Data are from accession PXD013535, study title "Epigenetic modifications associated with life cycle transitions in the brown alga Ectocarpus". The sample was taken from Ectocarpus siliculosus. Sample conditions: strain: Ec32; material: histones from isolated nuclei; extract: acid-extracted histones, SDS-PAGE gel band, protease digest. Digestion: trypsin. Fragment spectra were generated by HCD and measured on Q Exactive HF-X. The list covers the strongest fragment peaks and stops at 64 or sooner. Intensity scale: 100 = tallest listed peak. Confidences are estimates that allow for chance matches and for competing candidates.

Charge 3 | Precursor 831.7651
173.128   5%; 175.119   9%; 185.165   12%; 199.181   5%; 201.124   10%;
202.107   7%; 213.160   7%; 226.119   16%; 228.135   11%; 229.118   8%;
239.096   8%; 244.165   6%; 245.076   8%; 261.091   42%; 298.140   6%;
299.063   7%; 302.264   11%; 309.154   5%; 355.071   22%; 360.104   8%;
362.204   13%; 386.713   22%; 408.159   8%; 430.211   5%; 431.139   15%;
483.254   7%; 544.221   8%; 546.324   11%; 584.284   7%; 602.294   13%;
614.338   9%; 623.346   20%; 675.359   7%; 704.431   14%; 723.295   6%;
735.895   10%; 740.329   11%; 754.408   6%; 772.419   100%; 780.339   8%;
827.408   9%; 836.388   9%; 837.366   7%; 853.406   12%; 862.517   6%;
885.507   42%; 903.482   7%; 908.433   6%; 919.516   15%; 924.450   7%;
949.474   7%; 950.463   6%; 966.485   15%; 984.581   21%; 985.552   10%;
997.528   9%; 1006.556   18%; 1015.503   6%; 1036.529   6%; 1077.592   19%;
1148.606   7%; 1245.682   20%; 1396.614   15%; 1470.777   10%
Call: INFDSYLIADEDLVIPEALGTGK, 0.99
Calculated mass: 2492.2686 Da
Mass error: +1.9 ppm
Share of listed intensity explained: 42%
Bond coverage: 11 of 22
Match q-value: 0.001
Protein match: cytochrome-c oxidase (cox2, A0A5K1KEN7)
Location: 1161-1183
Taxon: Ectocarpus siliculosus
Observed mass: 2492.273 Da
Stretches of unproven order: I1-N2, F3-Y6, A9-D12, A18-L19, G20-K23
Annotated peaks: y(8)+ at 772.419; y(9)+ at 885.507; y(8)++ at 386.713; y(10)+ at 984.581; b(12)+ at 1396.614; b(8)+ at 966.485; internal ADED at 431.139; y(4)+ at 362.204; b(7)+ at 853.406; b(2)+ at 228.135; b(6)+ at 740.329; y(6)+ at 546.324; b(7)-NH3+ at 836.388; internal DED at 360.104; y(7)+ at 675.359; b(8)-NH3+ at 949.474; b(6)-NH3+ at 723.295; y(8)-H2O+ at 754.408; internal PEA at 298.140